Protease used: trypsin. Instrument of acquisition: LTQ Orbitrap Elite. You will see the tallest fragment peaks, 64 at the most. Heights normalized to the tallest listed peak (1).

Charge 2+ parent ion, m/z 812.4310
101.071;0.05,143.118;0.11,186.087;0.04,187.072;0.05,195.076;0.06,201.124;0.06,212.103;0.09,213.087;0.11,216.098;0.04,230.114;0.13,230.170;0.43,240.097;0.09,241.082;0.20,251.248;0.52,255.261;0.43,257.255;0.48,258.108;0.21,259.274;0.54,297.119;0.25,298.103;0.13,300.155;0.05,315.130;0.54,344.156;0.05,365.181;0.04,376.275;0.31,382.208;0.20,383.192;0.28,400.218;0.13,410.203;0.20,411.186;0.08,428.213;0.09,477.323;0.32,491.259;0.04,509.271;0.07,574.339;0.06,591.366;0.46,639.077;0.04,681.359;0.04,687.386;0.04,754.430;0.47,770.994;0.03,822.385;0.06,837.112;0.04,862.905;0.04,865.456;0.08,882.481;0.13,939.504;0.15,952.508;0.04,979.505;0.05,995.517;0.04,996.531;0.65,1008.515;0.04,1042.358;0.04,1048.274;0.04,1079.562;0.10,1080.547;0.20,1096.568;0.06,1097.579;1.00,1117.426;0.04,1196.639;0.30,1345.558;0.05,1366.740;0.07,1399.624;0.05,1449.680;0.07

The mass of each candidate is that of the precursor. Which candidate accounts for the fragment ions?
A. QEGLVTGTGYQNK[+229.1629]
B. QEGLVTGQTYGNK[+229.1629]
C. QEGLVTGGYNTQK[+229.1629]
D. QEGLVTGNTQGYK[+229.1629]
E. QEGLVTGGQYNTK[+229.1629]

The answer is E, QEGLVTGGQYNTK[+229.1629].

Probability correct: 99%
Peaks accounted for:
mz,ion
376.275,y1
477.323,y2
591.366,y3
754.430,y4
882.481,y5
939.504,y6
996.531,y7
1097.579,y8
1196.639,y9
1366.740,y11
258.108,b2
315.130,b3
428.213,b4
574.339,y3-NH3
865.456,y5-NH3
979.505,y7-NH3
1079.562,y8-H2O
1080.547,y8-NH3
240.097,b2-H2O
241.082,b2-NH3
297.119,b3-H2O
298.103,b3-NH3
410.203,b4-H2O
411.186,b4-NH3
509.271,b5-H2O
101.071,a1
230.114,a2
400.218,a4
186.087,internal-GQ
187.072,internal-EG
201.124,internal-VT
216.098,internal-NT
300.155,internal-EGL
344.156,internal-TGGQ
230.170,tag ion